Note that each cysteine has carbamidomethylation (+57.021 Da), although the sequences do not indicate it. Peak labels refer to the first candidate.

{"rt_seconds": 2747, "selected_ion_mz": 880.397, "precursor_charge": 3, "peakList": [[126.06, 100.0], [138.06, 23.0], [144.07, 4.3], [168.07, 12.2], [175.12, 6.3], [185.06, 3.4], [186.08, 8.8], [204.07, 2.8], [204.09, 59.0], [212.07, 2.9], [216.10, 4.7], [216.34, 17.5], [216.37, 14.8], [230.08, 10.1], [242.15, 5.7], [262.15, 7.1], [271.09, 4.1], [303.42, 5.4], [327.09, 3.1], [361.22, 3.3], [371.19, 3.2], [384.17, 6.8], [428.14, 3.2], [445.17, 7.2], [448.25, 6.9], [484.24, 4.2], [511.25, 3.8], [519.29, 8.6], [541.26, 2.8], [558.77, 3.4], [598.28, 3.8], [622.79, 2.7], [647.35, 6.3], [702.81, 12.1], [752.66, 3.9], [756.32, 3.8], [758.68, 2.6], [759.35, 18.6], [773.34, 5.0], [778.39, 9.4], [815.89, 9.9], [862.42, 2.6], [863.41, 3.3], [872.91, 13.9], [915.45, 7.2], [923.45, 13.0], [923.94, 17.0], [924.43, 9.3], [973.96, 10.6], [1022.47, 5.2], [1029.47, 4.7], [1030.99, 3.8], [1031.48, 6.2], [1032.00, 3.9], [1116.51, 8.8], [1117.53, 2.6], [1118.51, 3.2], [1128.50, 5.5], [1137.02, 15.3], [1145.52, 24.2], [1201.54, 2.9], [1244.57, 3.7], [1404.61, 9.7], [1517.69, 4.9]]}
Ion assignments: 1145.52 -> y20²⁺, 759.35 -> y13²⁺, 923.94 -> y16²⁺ iso1, 1137.02 -> y20-NH3²⁺, 872.91 -> y15²⁺, 923.45 -> y16²⁺, 702.81 -> y12²⁺, 973.96 -> y17²⁺, 815.89 -> y14²⁺, 1404.61 -> y12, 778.39 -> y7, 1116.51 -> y10, 519.29 -> y5, 915.45 -> y8, 445.17 -> int. DNNT, 262.15 -> y2, 448.25 -> y4, 175.12 -> y1, 647.35 -> y6, 1031.48 -> y18²⁺ iso1, 1022.47 -> y18-NH3²⁺, 1517.69 -> y13, 1029.47 -> y9, 1030.99 -> y18²⁺, 1244.57 -> y11, 558.77 -> y10²⁺, 185.06 -> b2-H2O, 361.22 -> y3, 622.79 -> y11²⁺
ID: SDFDNNTTNLLCQSNHMQASVSR [0.99]
Monoisotopic mass: 2638.1500 Da
Matched intensity: 42%
Backbone bonds with an ion: 19 of 22
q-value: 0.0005
Organism: Mus musculus
Termini: one end was not made by the enzyme
Residues the ladder does not order: S1-F3, D4-N5

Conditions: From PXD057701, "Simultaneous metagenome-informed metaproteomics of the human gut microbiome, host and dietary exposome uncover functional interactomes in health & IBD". Organisms in this study: Homo sapiens and Mus musculus. Digestion protease: trypsin. Method used for fragmentation: HCD.